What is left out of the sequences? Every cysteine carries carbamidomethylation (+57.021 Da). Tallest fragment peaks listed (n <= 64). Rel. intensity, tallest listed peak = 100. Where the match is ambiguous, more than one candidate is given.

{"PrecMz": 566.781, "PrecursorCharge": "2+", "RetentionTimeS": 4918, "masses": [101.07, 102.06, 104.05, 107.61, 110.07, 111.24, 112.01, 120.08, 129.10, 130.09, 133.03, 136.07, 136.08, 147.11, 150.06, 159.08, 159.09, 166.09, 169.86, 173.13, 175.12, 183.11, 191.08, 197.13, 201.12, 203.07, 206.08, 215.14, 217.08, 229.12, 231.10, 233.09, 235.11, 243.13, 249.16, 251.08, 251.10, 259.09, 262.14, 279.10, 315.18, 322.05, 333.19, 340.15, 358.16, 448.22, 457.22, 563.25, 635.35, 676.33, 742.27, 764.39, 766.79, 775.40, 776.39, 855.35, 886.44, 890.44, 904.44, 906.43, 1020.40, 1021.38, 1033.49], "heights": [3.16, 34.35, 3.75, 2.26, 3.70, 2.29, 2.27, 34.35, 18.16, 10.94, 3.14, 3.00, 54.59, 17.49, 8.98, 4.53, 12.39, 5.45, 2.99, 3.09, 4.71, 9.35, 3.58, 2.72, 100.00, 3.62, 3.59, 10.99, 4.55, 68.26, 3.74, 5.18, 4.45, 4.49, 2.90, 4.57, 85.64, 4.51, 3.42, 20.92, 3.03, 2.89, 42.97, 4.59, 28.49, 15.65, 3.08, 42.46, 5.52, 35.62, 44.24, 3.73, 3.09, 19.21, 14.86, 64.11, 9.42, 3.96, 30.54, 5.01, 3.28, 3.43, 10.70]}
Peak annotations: 147.11 is y1 +K, 333.19 is y2 +W, 448.22 is y3 +D, 563.25 is y4 +N[Deamidated], 676.33 is y5 +L, 775.40 is y6 +V, 904.44 is y7 +E, 1033.49 is y8 +E, 229.12 is b2 +VE, 358.16 is b3 +E, 129.10 is y1-H2O, 130.09 is y1-NH3, 315.18 is y2-H2O, 886.44 is y7-H2O, 340.15 is b3-H2O, 201.12 is a2, 231.10 is internal EE-CO, 259.09 is internal EE, 102.06 is immonium E, 159.09 is immonium W
Peptide: VEEVLN[Deamidated]DWK
How sure: secure, 99%
Mods: deamidation on N6
Intensity explained: 52%
Taxon: Homo sapiens
Observed mass: 1131.547 Da
Order not fixed by the main ion series: none

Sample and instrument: Sample organism: Homo sapiens. Sample conditions: material: cell line. Enzyme: trypsin. These are HCD spectra.